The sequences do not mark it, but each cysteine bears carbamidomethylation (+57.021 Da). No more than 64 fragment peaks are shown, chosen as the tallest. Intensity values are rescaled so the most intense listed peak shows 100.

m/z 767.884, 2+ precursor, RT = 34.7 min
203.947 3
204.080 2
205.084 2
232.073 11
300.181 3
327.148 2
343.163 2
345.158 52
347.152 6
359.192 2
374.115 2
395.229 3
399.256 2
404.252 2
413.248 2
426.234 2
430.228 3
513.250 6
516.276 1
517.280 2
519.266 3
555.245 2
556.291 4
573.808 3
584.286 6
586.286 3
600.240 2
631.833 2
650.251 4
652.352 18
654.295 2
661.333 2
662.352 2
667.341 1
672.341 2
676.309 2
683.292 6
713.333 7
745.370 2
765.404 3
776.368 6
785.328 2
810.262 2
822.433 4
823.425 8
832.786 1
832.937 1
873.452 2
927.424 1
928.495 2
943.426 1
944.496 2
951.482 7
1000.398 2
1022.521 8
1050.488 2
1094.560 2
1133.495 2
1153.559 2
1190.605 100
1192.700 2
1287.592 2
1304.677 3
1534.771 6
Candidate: CALPAAEGQEIFTK [99%]
Elemental formula: C67H107N17O22S | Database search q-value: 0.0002 | From protein: NADH-quinone oxidoreductase (nuoG, A0A0H3C8S6) | Organism: Caulobacter vibrioides | Stretches of unproven order: C1-A2, P4-A5, Q9-I11, T13-K14
Peak annotations: 204.08: a2 | 232.07: b2 | 327.15: b3-H2O | 345.16: b3 | 395.23: y3 | 513.25: b5 | 556.29: a6 | 584.29: b6 | 652.35: y12 2+ | 713.33: b7 | 765.40: y6 | 822.43: y7 | 951.48: y8 | 1022.52: y9 | 1190.61: y11 | 1287.59: b12

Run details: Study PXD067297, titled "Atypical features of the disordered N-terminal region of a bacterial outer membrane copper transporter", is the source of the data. Origin (species): Caulobacter vibrioides NA1000. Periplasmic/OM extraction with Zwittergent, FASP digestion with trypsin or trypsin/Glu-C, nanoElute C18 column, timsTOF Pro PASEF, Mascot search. Sample conditions: strain: NA1000; medium: PYE. The peptides come from proteins digested with trypsin. Mass spectrometer used: timsTOF Pro.